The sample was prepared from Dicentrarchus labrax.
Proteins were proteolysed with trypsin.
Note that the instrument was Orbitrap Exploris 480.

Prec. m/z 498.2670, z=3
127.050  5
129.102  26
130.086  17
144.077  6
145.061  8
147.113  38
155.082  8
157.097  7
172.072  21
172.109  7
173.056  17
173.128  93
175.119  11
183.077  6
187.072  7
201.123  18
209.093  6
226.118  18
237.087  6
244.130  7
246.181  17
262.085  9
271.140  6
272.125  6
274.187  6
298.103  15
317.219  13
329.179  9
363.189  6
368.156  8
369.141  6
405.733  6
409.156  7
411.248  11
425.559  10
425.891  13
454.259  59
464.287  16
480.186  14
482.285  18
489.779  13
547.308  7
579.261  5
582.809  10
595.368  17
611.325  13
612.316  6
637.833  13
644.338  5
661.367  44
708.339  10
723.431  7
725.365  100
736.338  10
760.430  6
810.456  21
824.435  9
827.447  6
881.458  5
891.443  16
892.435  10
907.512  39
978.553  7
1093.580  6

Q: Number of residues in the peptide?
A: It contains 14 residues.

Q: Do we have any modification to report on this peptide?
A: No modifications to list.

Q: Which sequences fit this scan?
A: SLQADAPSQLAHVR [0.99]

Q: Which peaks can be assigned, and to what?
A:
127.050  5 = none
129.102  26 = none
130.086  17 = none
144.077  6 = none
145.061  8 = none
147.113  38 = none
155.082  8 = none
157.097  7 = none
172.072  21 = none
172.109  7 = none
173.056  17 = none
173.128  93 = a2
175.119  11 = y1
183.077  6 = none
187.072  7 = none
201.123  18 = b2
209.093  6 = none
226.118  18 = none
237.087  6 = none
244.130  7 = none
246.181  17 = none
262.085  9 = none
271.140  6 = none
272.125  6 = none
274.187  6 = y2
298.103  15 = none
317.219  13 = none
329.179  9 = b3
363.189  6 = none
368.156  8 = none
369.141  6 = none
405.733  6 = y7++
409.156  7 = none
411.248  11 = y3
425.559  10 = none
425.891  13 = none
454.259  59 = y8++
464.287  16 = none
480.186  14 = none
482.285  18 = y4
489.779  13 = y9++
547.308  7 = none
579.261  5 = none
582.809  10 = y11++
595.368  17 = y5
611.325  13 = none
612.316  6 = none
637.833  13 = y12-H2O++
644.338  5 = none
661.367  44 = none
708.339  10 = none
723.431  7 = y6
725.365  100 = none
736.338  10 = none
760.430  6 = none
810.456  21 = y7
824.435  9 = none
827.447  6 = none
881.458  5 = none
891.443  16 = none
892.435  10 = none
907.512  39 = y8
978.553  7 = y9
1093.580  6 = y10

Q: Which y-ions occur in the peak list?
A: y1, y2, y3, y4, y5, y6, y7, y8, y9, y10 and y11.